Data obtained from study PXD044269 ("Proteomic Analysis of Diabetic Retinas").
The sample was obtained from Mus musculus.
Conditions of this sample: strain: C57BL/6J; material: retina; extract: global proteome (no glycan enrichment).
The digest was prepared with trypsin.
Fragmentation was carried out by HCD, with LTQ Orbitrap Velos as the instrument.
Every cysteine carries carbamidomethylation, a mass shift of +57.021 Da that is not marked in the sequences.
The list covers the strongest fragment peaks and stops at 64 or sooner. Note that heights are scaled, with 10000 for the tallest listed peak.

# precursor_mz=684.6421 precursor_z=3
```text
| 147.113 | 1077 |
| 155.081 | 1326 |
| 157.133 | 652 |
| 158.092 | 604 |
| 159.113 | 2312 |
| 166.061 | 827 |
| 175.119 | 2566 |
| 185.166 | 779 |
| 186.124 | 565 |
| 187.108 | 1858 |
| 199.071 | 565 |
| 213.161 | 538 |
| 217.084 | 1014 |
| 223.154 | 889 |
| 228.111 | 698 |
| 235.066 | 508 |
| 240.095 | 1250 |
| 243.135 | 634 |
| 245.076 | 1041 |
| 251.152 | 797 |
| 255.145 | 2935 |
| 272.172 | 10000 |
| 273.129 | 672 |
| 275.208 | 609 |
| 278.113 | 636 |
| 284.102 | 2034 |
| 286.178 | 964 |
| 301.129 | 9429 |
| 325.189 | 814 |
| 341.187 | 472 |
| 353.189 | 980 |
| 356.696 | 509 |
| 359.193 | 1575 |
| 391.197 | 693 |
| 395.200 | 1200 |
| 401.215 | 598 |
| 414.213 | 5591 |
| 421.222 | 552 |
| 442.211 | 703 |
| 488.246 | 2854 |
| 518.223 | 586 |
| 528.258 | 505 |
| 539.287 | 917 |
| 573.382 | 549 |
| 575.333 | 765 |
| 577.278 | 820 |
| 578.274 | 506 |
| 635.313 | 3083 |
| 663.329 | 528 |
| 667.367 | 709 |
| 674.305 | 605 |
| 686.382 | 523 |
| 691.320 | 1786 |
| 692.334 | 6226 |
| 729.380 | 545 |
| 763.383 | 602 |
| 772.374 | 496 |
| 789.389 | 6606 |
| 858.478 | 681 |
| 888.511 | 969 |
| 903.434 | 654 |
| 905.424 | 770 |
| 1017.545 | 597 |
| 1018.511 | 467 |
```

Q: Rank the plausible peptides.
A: YHIYNVDEDNPGFSEPR
Certainty: very strong

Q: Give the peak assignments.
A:
- int. PG, 155.08
- y1-NH3+, 158.09
- y1+, 175.12
- int. HI-CO, 223.15
- int. DE, 245.08
- int. HI, 251.15
- y2-NH3+, 255.15
- y2+, 272.17
- int. YN, 278.11
- b2+, 301.13
- int. IYN, 391.20
- y7++, 395.20
- y3+, 401.22
- b3+, 414.21
- y4+, 488.25
- int. PGFSE, 518.22
- int. HIYN, 528.26
- b4+, 577.28
- y5+, 635.31
- a5+, 663.33
- b5+, 691.32
- y6+, 692.33
- b6-H2O+, 772.37
- y7+, 789.39
- y8+, 903.43
- b7+, 905.42